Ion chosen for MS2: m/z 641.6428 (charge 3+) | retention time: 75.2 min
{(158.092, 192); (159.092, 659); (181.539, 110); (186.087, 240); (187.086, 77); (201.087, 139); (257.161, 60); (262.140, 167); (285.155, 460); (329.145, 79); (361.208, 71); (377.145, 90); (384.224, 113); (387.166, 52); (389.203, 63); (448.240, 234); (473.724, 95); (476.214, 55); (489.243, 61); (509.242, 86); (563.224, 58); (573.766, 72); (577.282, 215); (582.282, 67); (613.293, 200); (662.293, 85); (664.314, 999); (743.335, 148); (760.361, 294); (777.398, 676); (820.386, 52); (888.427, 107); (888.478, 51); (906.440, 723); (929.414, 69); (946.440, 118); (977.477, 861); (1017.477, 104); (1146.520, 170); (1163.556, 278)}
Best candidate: NAVVNDFWAEISESVDK, 99%
Chemical formula: C85H127N21O30 | Monoisotopic mass: 1921.9058 Da | Precursor mass error: +0.4 ppm | Share of listed intensity explained: 93% | Bonds covered: 13 of 16 | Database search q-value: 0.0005 | Source protein: 26S proteasome non-ATPase regulatory subunit 1 (PSMD1, Q99460) | Protein positions: 28-44 | Species: Homo sapiens | Residues whose order the peaks leave open: N1-A2, N5-D6, D16-K17
Peak assignments: 664.314 (y6), 977.477 (y9), 906.440 (y8), 777.398 (y7), 159.092 (imm(W)), 285.155 (b3), 760.361 (b7), 1163.556 (y10), 186.087 (b2), 448.240 (y4), 577.282 (y5), 613.293 (b6), 158.092 (a2), 1146.520 (b10), 262.140 (y2), 743.335 (b7-17), 201.087 (int AE), 946.440 (b8), 384.224 (b4), 888.427 (y8-18), 1017.477 (b9), 377.145 (int NDF), 329.145 (int VND), 573.766 (y10-17(2+)), 361.208 (y3), 929.414 (b8-17), 582.282 (y10(2+)), 389.203 (y7(2+)), 489.243 (y9(2+)), 257.161 (a3), 563.224 (int NDFW), 476.214 (int VNDF), 387.166 (int WAE)

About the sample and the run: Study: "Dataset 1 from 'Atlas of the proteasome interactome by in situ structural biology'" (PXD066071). Organism of origin: Homo sapiens. Sample conditions: treatment: in situ SDA crosslinking with UV; fraction: SEC fraction 8. The proteins underwent trypsin digestion. The measurements were made on Orbitrap Eclipse.